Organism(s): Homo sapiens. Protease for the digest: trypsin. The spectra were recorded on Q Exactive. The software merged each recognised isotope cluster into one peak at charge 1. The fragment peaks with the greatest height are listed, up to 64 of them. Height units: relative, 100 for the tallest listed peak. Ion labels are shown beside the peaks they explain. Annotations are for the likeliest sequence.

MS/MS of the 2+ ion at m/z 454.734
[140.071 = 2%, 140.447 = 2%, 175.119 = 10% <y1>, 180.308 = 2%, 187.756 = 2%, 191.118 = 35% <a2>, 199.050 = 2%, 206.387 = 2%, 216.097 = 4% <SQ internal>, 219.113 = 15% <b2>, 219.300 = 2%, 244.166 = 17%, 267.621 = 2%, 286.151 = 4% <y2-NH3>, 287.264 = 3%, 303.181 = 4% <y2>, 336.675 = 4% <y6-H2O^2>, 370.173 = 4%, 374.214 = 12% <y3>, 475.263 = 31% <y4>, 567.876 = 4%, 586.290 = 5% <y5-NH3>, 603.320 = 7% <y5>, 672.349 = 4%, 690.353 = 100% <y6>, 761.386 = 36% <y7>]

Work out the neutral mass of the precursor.
First m/z − 1.00728, then × 2: 907.453 Da.

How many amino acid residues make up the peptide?
Residues: 8.

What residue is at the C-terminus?
R, arginine.

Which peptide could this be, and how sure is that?
FASQTAQR 99%

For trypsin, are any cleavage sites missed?
None were missed.